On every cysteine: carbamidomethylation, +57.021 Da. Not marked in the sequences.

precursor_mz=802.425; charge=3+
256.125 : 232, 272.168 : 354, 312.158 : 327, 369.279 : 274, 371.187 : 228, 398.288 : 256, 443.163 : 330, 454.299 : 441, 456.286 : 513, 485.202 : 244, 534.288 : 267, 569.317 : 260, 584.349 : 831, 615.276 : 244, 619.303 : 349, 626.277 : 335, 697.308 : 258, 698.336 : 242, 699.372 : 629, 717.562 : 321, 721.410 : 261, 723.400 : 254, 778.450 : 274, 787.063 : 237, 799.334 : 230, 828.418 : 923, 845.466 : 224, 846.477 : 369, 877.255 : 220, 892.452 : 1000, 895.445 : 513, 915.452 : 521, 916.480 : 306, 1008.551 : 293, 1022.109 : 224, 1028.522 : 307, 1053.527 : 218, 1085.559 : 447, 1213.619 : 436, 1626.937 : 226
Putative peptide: ILGLVADYYIAQGLSEDQLAPR
Reliability: 0.99
Source protein: Radial spoke head protein 9 homolog (Rsph9, Q9D9V4); Position in protein: 50-71; Organism: Mus musculus; Measured neutral mass: 2404.253 Da; Residues the ladder does not order: I1-Y8, I10-A11, L19-A20, P21-R22
What each peak is: y2 272.168; y4 456.286; y5 584.349; y6 699.372; y7 828.418; y8 915.452; y9 1028.522; y10 1085.559; y11 1213.619; b8 845.466; b9 1008.551; y10-H2O 2+ 534.288

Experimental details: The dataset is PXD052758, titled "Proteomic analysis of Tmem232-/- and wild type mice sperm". Sample: Mus musculus. Conditions of this sample: material: sperm from caudal epididymis; time: 8 weeks old; multiplexed genotypes: Tmem232 knockout and wild type. The enzyme used for digestion was trypsin. Recorded on timsTOF Pro. Charge deconvolution was applied to those fragments whose charge was readable.